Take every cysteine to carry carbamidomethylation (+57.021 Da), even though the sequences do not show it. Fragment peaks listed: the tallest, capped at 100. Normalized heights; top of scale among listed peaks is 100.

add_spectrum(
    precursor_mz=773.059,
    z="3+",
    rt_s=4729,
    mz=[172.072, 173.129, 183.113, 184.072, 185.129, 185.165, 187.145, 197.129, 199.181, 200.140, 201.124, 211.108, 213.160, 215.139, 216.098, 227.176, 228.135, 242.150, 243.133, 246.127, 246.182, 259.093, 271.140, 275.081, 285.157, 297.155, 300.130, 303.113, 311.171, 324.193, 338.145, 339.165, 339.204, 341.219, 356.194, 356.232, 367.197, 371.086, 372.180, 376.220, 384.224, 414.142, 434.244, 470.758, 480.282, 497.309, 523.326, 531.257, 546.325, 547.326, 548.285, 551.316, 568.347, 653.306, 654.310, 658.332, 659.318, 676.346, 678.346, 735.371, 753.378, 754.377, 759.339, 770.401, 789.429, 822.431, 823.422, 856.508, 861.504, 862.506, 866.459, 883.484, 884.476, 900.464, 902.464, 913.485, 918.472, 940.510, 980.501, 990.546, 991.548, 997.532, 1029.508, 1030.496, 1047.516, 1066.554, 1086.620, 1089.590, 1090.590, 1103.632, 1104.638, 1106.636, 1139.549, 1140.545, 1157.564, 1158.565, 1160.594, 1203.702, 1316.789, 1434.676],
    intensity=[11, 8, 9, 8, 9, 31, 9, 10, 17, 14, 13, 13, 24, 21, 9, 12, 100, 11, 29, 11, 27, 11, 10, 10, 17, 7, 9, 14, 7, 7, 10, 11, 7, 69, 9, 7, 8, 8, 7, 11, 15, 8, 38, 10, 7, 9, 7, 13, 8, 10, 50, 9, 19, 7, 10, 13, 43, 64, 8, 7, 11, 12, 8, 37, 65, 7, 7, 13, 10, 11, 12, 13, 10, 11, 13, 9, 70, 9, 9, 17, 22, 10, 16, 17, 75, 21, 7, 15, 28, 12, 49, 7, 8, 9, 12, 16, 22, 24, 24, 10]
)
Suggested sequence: LVGNLASDLGGCLEEIQNGMVK (99%)
Calculated monoisotopic mass: 2316.1454 Da; Backbone bonds with an ion: 16 of 21; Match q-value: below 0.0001
Annotation: 172.072 (int GN), 185.129 (int LA), 185.165 (a2+), 213.160 (b2+), 215.139 (int LE-CO), 242.150 (int IQ), 243.133 (int LE), 246.182 (y2+), 259.093 (int EE), 271.140 (int VGN), 275.081 (int GGC), 285.157 (int GNL), 300.130 (int QNG), 303.113 (int NGM), 356.194 (int IQN), 356.232 (a4+), 367.197 (b4-NH3+), 384.224 (b4+), 434.244 (y4+), 480.282 (b5-NH3+), 497.309 (b5+), 531.257 (y5-NH3+), 548.285 (y5+), 551.316 (b6-NH3+), 568.347 (b6+), 659.318 (y6-NH3+), 676.346 (y6+), 753.378 (b8-NH3+), 770.401 (b8+), 789.429 (y7+), 866.459 (b9-NH3+), 883.484 (b9+), 900.464 (y8-H2O+), 918.472 (y8+), 940.510 (b10+), 980.501 (b11-NH3+), 997.532 (b11+), 1029.508 (y9-H2O+), 1030.496 (y9-NH3+), 1047.516 (y9+), 1139.549 (b12-H2O+), 1140.545 (b12-NH3+), 1157.564 (b12+), 1158.565 (b12+ isotope), 1160.594 (y10+), 1434.676 (y13+)
Further peaks fit a co-eluting peptide: VQLVIETTLAVAGTK (2+), giving 228.135 (b2+), 341.219 (b3+), 376.220 (y4+), 546.325 (y6+), 861.504 (y9+), 990.546 (y10+), 1103.632 (y11+)

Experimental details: Apparently 1 µg total protein injected on a Q Exactive with a 12 cm column at room temperature; acetic acid may have been used in extraction. Cleaved with trypsin. Peptides were fragmented with HCD.